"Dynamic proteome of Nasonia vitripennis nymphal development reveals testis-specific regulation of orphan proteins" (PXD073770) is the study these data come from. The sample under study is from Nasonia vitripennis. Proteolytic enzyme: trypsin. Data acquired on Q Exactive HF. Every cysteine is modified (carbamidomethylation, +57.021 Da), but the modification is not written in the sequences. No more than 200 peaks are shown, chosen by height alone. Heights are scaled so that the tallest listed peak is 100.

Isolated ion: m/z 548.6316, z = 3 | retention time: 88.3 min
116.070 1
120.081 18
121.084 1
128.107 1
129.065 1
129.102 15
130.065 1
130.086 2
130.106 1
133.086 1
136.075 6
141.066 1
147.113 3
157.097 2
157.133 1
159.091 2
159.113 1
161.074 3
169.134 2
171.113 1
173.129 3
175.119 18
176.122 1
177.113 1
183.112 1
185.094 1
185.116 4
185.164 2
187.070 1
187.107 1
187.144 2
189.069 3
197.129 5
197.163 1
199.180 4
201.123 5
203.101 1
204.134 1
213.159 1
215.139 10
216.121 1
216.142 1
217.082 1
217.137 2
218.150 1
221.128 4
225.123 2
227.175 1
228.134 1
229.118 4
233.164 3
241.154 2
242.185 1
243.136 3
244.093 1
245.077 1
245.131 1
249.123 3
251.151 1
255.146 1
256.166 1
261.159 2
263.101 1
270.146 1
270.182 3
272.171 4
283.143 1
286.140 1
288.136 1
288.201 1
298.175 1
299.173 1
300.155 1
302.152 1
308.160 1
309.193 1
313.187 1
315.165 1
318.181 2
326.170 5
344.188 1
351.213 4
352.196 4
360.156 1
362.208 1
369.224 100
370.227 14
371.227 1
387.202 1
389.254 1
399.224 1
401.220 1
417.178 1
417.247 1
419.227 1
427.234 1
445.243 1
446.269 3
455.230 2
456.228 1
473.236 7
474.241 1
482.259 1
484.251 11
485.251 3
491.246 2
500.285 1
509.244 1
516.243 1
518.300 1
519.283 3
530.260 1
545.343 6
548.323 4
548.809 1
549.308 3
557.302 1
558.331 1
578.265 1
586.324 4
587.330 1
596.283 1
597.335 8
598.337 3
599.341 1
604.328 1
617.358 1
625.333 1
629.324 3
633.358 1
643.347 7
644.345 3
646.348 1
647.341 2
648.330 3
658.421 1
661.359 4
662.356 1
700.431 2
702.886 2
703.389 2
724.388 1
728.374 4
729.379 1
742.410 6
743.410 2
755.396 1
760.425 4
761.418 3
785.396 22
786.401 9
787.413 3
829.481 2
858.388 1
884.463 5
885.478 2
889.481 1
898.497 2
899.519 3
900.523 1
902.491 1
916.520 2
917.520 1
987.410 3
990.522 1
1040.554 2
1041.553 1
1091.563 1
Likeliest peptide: ELTFIGVVGMLDPPR
Confidence in the match: 99%
Molecular formula: C75H122N18O21S
Error: -1.4 ppm
Explained intensity: 73%
Backbone bonds with an ion: 12 of 14
Species: Nasonia vitripennis
Order taken from the database: E1-L2, T3-F4
Fragment annotation: 120.081 imm(F), 121.084 imm(F) M+1, 129.102 GV-CO internal, 130.106 GV-CO internal M+1, 157.097 GV internal, 161.074 GM-CO internal, 171.113 IG internal, 175.119 y1, 176.122 y1 M+1, 185.116 y3^2+, 189.069 GM internal, 201.123 LD-CO internal, 215.139 a2, 216.142 a2 M+1, 217.137 ML-CO internal, 221.128 TF-CO internal, 225.123 b2-H2O, 229.118 LD internal, 233.164 FI-CO internal, 243.136 b2, 245.131 ML internal, 249.123 TF internal, 255.146 y2-NH3, 256.166 GVV internal, 261.159 FI internal, 270.182 IGV internal, 272.171 y2, 288.136 VGM internal, 299.173 y5^2+, 302.152 GML internal, 313.187 GVVG internal, 318.181 FIG internal, 326.170 b3-H2O, 351.213 y3-H2O, 352.196 y3-NH3, 360.156 MLD internal, 362.208 LTF internal, 369.224 y3, 370.227 y3 M+1, 371.227 y3 M+2, 401.220 VGML internal, 417.178 GMLD internal, 417.247 FIGV internal, 419.227 TFIG internal, 473.236 b4-H2O, 474.241 b4-H2O M+1, 484.251 y4, 485.251 y4 M+1, 491.246 b4, 586.324 b5-H2O, 587.330 b5-H2O M+1, 597.335 y5, 598.337 y5 M+1, 599.341 y5 M+2, 604.328 b5, 633.358 a6, 643.347 b6-H2O, 644.345 b6-H2O M+1, 661.359 b6, 662.356 b6 M+1, 728.374 y6, 729.379 y6 M+1, 742.410 b7-H2O, 743.410 b7-H2O M+1, 760.425 b7, 785.396 y7, 786.401 y7 M+1, 884.463 y8, 898.497 b9-H2O, 916.520 b9, 917.520 b9 M+1, 1040.554 y10, 1041.553 y10 M+1